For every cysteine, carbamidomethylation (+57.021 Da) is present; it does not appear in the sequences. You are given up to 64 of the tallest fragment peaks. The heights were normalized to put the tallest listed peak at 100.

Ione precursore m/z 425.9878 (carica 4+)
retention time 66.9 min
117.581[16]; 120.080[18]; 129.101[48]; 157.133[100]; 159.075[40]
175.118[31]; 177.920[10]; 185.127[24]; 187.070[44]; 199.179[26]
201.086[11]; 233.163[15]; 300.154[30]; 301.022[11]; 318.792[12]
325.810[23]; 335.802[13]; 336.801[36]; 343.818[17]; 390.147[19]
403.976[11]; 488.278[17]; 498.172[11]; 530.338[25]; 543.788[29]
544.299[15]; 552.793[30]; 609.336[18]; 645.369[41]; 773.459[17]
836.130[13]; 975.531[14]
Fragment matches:
- a2, 157.13
- DA-CO internal, 159.08
- y1, 175.12
- b2, 185.13
- DA internal, 187.07
- EA internal, 201.09
- b3, 300.15
- y9^2, 488.28
- y5, 530.34
- y10-H2O^2, 543.79
- y10^2, 552.79
- y11^2, 609.34
- y6, 645.37
- y7, 773.46
- y9, 975.53
Rank 1: AIDALIEAMKDGAVKR (confident)
Elemental formula: C73H129N21O23S
Precursor mass error: -4.1 ppm
Matched intensity: 60%
Bond coverage: 9 of 15
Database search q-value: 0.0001
Species: Nitrospira moscoviensis
Residues whose order the peaks leave open: A1-I2, A4-L5, A8-M9, G12-K15

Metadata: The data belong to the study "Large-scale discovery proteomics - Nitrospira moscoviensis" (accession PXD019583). This one is from Nitrospira moscoviensis. Sample conditions: run type: fraction series; strain: M-1; genome: NZ_CP011801.1; material: cells; medium: NOB mineral salts medium with nitrite; setting: membrane bioreactor, steady state; extract: soluble protein fraction, high pH reversed-phase fractionated; fraction: high pH fraction 7. The sample was digested using trypsin. Instrument of acquisition: Q Exactive.